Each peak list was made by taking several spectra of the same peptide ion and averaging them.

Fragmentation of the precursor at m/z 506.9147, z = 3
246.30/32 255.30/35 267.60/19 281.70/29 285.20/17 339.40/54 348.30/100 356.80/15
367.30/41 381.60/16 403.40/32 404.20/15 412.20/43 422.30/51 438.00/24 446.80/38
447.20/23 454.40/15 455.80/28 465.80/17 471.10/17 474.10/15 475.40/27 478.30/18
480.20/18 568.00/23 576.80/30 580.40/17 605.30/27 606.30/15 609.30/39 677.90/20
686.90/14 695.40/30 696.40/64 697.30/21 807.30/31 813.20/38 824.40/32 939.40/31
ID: RQHSADQSLEGYK
Estimated confidence: 99%
Chemical formula: C63H99N21O23
Calculated mass: 1517.7223 Da
Matched intensity: 58%
Taxon: Schizosaccharomyces pombe
Interpreted peaks:
  348.30 b6^2
  696.40 y6
  422.30 b3
  412.20 b7^2
  367.30 y3
  609.30 y5
  255.30 b4^2
  824.40 y7
  939.40 y8
  576.80 b10^2
  695.40 b6
  455.80 b8^2
  605.30 b11^2
  568.00 b10-H2O^2
  697.30 y6 M+1
  677.90 b12-H2O^2
  478.30 y4-H2O
  285.20 b2
  580.40 b5
  686.90 b12^2

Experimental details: The material is from Schizosaccharomyces pombe. Fragmentation was carried out by CID. The fragment scans are low resolution (about ±0.5 m/z).